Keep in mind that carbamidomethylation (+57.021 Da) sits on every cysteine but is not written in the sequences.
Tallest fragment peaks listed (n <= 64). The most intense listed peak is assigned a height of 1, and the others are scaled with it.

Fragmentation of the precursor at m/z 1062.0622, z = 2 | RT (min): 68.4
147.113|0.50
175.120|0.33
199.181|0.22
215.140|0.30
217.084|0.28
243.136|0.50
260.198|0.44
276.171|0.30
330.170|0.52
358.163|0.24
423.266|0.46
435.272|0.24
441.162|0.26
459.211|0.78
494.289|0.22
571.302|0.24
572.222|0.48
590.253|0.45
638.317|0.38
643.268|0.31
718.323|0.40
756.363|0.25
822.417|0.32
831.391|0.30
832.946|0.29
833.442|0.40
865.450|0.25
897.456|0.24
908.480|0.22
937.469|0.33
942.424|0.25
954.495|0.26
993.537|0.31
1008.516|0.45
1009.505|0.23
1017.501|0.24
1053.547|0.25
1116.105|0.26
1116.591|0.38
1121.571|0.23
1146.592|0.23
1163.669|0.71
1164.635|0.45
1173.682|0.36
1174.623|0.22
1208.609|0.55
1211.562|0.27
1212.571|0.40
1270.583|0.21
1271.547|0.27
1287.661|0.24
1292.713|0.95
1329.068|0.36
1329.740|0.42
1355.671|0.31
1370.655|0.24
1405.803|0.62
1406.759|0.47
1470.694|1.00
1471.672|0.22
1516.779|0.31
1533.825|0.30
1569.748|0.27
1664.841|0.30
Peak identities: y1 = 147.11 | y2 = 260.20 | y3 = 423.27 | y4 = 494.29 | y7 = 865.45 | y10 = 1163.67 | y11 = 1292.71 | y12 = 1405.80 | y13 = 1533.83 | y14^2 = 832.95 | y15^2 = 897.46 | b2 = 217.08 | b3 = 330.17 | b4 = 459.21 | b5 = 590.25 | b7 = 831.39 | b8-18 = 942.42 | b12-17 = 1370.66 | precursor-17^2 = 1053.55 | internal DLE = 358.16 | y14^2 isotope = 833.44
Top candidate: TDLEMQIEGLKEELAYLK
Probability: 0.99
Also possible: none in contention
Formula: C94H155N21O32S | Theoretical neutral mass: 2122.0868 Da | Mass error: +10.9 ppm | Explained intensity: 38% | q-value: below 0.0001 | Protein: Keratin, type I cytoskeletal 19 (KRT19, P08727) | Organism: Homo sapiens | Precursor neutral mass: 2122.110 Da

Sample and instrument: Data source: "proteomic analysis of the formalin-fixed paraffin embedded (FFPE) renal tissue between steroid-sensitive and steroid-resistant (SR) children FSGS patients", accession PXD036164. The sample under study is from Homo sapiens. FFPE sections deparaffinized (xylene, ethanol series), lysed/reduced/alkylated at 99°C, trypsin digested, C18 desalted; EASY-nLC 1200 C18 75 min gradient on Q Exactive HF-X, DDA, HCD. Recorded for this sample: material: kidney biopsy, formalin-fixed paraffin-embedded; clinical group: focal segmental glomerulosclerosis (children). The digesting enzyme was trypsin. Method used for fragmentation: HCD.